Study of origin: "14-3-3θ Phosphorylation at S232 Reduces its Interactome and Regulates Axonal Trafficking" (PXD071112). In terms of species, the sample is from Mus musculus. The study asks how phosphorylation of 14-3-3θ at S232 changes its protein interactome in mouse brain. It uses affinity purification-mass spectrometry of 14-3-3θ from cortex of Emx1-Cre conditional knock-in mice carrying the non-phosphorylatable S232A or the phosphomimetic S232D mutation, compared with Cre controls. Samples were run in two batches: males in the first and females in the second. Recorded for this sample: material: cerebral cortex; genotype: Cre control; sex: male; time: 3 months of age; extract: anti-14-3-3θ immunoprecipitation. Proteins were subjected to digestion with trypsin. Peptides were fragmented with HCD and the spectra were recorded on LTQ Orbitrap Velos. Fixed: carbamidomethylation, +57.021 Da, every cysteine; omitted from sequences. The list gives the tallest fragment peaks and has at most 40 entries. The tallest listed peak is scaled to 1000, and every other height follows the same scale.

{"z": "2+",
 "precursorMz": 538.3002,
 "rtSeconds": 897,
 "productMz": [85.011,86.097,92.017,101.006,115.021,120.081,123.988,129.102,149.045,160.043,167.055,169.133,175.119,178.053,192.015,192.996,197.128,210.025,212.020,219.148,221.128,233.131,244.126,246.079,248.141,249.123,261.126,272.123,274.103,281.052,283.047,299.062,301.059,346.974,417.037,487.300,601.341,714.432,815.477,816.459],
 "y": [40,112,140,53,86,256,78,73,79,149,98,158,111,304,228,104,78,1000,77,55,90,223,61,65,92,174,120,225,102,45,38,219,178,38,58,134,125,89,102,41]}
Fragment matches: {"y1": 175.119, "y4": 487.300, "y5": 601.341, "y6": 714.432, "y7": 815.477, "b2": 261.126, "b2-CH4SO": 197.128, "a2": 233.131, "immonium L/I": 86.097}
Leading candidate: M(+15.99)LTINPSKR 0.99
PTMs: oxidation on M1; Precursor mass error: +0.3 ppm; Intensity explained: 20%; Cleavages seen: 5 of 8; Protein: Calcium/calmodulin-dependent protein kinase type II subunit alpha (Camk2a, P11798); Location: 251-259; Taxon: Mus musculus; Order taken from the database: M1-L2, P6-K8